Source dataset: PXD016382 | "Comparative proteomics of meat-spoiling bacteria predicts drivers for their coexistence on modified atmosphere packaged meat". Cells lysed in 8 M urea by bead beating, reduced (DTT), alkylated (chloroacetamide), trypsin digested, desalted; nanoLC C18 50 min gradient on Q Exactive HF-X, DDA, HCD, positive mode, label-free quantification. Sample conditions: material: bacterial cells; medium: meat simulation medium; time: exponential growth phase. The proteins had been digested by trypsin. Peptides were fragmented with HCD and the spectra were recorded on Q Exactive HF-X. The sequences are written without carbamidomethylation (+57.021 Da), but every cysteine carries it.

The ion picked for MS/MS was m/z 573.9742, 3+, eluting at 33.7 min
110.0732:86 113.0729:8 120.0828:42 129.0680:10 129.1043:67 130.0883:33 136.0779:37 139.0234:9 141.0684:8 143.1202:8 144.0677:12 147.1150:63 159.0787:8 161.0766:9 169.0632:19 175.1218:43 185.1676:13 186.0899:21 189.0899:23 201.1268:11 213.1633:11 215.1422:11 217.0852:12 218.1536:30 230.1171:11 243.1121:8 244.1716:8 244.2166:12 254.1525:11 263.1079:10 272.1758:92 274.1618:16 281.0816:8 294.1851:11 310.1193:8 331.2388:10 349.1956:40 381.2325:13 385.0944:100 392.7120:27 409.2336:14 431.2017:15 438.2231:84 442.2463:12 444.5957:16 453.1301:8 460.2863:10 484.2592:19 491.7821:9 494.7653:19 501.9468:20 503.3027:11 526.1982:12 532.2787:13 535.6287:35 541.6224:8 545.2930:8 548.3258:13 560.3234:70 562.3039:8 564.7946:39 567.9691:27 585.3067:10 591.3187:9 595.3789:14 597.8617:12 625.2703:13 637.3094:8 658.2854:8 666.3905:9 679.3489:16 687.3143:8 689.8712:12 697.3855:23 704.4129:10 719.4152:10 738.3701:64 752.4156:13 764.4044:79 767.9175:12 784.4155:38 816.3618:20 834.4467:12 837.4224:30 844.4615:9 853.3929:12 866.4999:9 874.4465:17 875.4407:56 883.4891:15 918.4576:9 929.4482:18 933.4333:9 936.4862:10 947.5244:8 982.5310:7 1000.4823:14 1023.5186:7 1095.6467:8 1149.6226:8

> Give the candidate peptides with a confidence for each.
DTGDHVLVVSHGNTIR (very high)

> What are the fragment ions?
110.0732 immonium H, 175.1218 y1, 189.0899 a2, 217.0852 b2, 310.1193 internal-GDH, 349.1956 y6^2, 392.7120 y7^2, 442.2463 y8^2, 491.7821 y9^2, 501.9468 y14^3, 503.3027 y4, 526.1982 b5, 535.6287 y15^3, 548.3258 y10^2, 560.3234 y5, 567.9691 prec-H2O^3, 597.8617 y11^2, 625.2703 b6, 666.3905 y12^2, 697.3855 y6, 752.4156 y14^2, 784.4155 y7, 837.4224 b8, 883.4891 y8, 936.4862 b9, 1023.5186 b10, 1095.6467 y10
Looks chimeric with: GTIHYDELAK/2 at m/z 573.80, with 147.1150 y1, 159.0787 b2, 218.1536 y2, 331.2388 y3, 460.2863 y4, 816.3618 b7, 875.4407 y7, 929.4482 b8, 1000.4823 b9